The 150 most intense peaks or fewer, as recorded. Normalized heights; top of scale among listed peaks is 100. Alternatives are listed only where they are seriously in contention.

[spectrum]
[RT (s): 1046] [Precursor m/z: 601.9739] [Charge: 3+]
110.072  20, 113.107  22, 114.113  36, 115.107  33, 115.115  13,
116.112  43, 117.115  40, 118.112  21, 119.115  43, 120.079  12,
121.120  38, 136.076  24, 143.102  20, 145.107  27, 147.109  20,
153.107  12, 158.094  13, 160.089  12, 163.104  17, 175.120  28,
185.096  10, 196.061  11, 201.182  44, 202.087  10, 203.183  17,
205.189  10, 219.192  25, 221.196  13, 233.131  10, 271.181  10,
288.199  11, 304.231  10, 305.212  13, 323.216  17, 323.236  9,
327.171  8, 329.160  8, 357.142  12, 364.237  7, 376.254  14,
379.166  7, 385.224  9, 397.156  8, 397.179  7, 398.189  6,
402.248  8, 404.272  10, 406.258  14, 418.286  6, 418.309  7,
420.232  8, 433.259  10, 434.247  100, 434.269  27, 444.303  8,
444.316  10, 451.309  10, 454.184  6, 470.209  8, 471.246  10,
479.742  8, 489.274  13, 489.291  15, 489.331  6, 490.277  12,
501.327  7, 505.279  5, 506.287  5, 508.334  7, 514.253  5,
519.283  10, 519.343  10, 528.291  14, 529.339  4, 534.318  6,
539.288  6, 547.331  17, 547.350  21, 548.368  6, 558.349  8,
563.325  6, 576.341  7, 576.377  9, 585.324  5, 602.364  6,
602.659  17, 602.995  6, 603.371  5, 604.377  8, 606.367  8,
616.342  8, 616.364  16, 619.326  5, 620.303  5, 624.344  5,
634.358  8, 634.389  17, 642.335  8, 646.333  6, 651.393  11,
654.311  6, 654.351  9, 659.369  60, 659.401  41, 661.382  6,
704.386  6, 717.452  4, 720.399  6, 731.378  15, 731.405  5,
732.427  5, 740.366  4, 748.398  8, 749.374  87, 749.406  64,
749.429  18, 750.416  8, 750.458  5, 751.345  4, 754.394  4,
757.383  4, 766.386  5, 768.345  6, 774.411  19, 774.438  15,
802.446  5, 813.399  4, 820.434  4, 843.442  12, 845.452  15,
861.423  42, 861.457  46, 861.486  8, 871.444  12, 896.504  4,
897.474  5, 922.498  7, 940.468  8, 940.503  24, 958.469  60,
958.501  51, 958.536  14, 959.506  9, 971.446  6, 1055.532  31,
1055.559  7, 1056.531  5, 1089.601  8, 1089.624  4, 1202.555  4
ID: [iTRAQ8plex]-ELSDPPSDGISNLR - 99%
Molecular formula: C69[13C]7H126N21[15N]O28
Cleavages seen: 10 of 13
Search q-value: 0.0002
Interpreted peaks: 434.247 b1, 749.406 b4, 958.501 y9, 861.457 y8, 116.112 tag reporter, 119.115 tag reporter, 117.115 tag reporter, 121.120 tag reporter, 114.113 tag reporter, 115.107 tag reporter, 175.120 y1, 113.107 tag reporter, 118.112 tag reporter, 774.411 y7, 547.331 b2, 616.364 b3-H2O, 731.378 b4-H2O, 406.258 a1, 115.115 tag reporter, 489.274 y4, 305.212 tag ion, 158.094 y1-NH3, 357.142 internal PSDG, 843.442 y8-H2O, 288.199 y2, 519.283 y10-H2O++, 471.246 y9-NH3++, 271.181 y2-NH3, 519.343 a2, 959.506 y9 isotope, 385.224 y3-NH3, 479.742 y9++, 750.416 b4 isotope, 402.248 y3, 606.367 a3, 940.468 y9-H2O, 1055.559 y10, 620.303 y12-H2O++, 529.339 b2-H2O, 757.383 y7-NH3

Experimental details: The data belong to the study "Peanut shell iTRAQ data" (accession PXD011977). Biological source: Arachis hypogaea. Experimental condition: run type: fraction series; material: shell; extract: high-pH reversed-phase peptide fraction; itraq channels: mixed treatment conditions. The digesting enzyme was trypsin. Instrument of acquisition: TripleTOF 5600.